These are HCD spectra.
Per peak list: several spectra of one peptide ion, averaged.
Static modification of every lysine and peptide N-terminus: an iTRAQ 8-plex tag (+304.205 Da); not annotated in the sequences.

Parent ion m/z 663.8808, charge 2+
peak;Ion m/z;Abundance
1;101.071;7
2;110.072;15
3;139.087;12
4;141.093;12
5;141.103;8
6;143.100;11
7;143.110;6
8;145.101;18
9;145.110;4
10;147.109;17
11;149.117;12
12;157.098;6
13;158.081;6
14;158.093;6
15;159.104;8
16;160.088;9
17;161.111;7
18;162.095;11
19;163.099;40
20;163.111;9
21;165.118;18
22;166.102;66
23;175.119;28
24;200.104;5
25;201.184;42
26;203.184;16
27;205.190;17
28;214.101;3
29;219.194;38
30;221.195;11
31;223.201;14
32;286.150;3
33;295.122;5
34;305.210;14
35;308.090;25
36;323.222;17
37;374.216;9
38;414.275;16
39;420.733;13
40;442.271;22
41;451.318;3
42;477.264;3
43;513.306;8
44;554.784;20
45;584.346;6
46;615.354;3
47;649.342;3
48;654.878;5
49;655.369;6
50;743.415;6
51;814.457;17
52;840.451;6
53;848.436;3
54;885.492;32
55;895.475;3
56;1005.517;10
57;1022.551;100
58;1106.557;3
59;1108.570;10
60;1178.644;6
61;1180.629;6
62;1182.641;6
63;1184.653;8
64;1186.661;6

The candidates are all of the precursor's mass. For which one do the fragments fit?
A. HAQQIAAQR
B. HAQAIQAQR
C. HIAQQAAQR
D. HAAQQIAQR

The answer is D, HAAQQIAQR. The b and y ion matches total 7 for A, 8 for B, 5 for C and 11 for D.

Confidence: 99%
Peak annotations: 101.07: immonium Q, 110.07: immonium H, 158.09: y1-17, 175.12: y1, 286.15: y2-17, 305.21: tag ion, 374.22: y3, 414.28: a1, 420.73: b5(2+), 442.27: b1, 513.31: b2, 584.35: b3, 615.35: y5, 654.88: prec-18(2+), 655.37: prec-17(2+), 743.42: y6, 814.46: y7, 840.45: b5, 885.49: y8